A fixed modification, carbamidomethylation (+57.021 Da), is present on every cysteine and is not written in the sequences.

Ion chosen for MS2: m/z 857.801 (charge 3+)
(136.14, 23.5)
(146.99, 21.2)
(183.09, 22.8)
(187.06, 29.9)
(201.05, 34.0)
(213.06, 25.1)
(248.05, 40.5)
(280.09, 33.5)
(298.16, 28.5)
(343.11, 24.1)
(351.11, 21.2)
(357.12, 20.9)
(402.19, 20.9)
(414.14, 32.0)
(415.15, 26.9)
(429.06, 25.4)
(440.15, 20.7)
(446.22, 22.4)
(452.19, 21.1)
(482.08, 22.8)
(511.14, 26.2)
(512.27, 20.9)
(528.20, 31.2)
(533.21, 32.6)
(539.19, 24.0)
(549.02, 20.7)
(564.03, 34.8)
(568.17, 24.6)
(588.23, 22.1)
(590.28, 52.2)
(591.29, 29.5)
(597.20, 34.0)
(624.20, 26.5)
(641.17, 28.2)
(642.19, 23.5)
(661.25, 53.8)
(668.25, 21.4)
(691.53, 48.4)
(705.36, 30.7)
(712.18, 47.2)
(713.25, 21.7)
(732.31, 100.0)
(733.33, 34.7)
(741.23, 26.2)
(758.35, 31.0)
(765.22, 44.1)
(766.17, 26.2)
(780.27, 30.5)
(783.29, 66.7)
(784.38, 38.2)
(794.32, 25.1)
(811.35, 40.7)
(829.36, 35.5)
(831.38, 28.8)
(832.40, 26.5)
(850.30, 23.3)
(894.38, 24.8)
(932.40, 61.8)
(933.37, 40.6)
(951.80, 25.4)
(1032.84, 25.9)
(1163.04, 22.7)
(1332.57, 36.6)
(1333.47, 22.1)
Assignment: TGSNSVLVAPVTLGEDVTVAAGSVVTK
Reliability: 90%
Matched intensity: 39%
Taxon: Trichodesmium erythraeum
Stretches of unproven order: T1-V8, P10-L13, G14-V17
Interpreted peaks:
  146.99 y1
  248.05 y2
  446.22 y4
  533.21 y5
  590.28 y6
  661.25 y7
  732.31 y8
  831.38 y9
  932.40 y10
  1332.57 y14
  758.35 b8
  829.36 b9
  1163.04 b25^2
  343.11 b4-17
  429.06 b5-18
  641.17 b7-18
  741.23 b8-17
  811.35 b9-18 or b17-18^2
  733.33 y8 isotope
  933.37 y10 isotope
  1333.47 y14 isotope

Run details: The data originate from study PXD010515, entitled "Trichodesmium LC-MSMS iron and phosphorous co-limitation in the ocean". The origin of the sample is Trichodesmium erythraeum IMS101. Conditions of this sample: strain: IMS101. Proteins were subjected to digestion with trypsin. The peptides were measured on Orbitrap Fusion. Fragments were measured at unit resolution, so match them within 0.5 m/z.